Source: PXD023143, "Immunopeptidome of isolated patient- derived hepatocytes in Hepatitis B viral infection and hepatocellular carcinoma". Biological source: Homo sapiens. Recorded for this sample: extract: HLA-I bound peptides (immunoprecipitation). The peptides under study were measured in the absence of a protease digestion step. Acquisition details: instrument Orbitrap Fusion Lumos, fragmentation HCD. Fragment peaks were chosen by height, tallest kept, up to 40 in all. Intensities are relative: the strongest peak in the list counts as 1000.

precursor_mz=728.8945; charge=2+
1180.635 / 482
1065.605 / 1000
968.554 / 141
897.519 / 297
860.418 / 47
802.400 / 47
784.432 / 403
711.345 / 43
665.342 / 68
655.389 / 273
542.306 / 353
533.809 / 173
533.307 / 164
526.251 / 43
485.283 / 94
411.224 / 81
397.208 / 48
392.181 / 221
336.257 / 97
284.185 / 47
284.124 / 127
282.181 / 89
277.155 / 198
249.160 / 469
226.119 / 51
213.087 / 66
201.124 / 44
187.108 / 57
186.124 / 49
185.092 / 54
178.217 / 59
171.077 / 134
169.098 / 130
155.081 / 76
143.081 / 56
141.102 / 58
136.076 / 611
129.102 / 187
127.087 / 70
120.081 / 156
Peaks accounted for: 485.283 y4; 542.306 y5; 655.389 y6; 784.432 y7; 897.519 y8; 968.554 y9; 1065.605 y10; 533.307 y10(2+); 1180.635 y11; 277.155 b2; 392.181 b3; 802.400 b7; 249.160 a2; 127.087 GP-28 internal; 141.102 PA-28 internal; 155.081 GP internal; 169.098 PA internal; 185.092 DP-28 internal; 213.087 DP internal; 282.181 PAL internal; 284.124 DPA internal; 397.208 LDPA internal; 411.224 PALE internal; 136.076 imm(Y); 533.809 y10(2+) 13C
Rank 1: YLDPALELGPRNV
Confidence in the match: 99%
PTMs: none; Chemical formula: C66H105N17O20; Monoisotopic mass: 1455.7722 Da; Error: +1.6 ppm; Explained intensity: 83%; Cleavages seen: 8 of 12; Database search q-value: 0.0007; From protein: V-type proton ATPase subunit S1 (ATP6AP1, Q15904); Residues: 77-89; Neutral mass: 1455.774 Da; Stretches of unproven order: Y1-L2, P10-V13